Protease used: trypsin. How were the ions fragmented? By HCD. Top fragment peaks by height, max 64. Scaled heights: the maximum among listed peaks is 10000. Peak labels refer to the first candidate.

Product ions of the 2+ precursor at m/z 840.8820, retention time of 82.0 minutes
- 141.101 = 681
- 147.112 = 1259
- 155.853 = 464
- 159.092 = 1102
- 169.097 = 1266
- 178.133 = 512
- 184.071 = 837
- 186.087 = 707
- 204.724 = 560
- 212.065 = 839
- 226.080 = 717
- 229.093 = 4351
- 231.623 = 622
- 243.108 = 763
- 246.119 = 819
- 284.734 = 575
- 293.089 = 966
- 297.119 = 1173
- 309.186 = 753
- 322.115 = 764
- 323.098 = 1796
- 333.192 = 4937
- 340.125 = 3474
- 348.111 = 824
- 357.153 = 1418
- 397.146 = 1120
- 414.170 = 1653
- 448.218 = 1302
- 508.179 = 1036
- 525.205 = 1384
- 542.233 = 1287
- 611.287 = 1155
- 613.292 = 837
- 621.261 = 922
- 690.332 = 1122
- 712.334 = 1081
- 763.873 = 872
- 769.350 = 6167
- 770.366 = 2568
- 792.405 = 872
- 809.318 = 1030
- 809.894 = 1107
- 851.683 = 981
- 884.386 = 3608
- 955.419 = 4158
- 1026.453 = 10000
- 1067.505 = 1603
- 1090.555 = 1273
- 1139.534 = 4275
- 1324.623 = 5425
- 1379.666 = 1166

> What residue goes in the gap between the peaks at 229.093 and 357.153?
The gap is 128.060, which matches glutamine (Q), residue mass 128.059.

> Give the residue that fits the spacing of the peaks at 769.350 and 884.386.
The residue matching the gap of 115.036 is aspartate (D), residue mass 115.027.

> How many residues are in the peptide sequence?
It has 15 residues.

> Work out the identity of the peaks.
147.112 is y1; 333.192 is y2; 448.218 is y3; 611.287 is y4; 712.334 is y5; 769.350 is y6; 884.386 is y7; 955.419 is y8; 1026.453 is y9; 1139.534 is y10; 1324.623 is y12; 229.093 is b2; 357.153 is b3; 414.170 is b4; 542.233 is b5; 212.065 is b2-17; 340.125 is b3-17; 397.146 is b4-17; 525.205 is b5-17; 186.087 is QG internal; 243.108 is NQ internal; 159.092 is imm. W

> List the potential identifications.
{"NNQGQIAADGTYDWK": "99%"}

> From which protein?
ABC transporter (B9G79_08140, A0A1Z3N7T1, Bdellovibrio bacteriovorus), residues 389 to 403.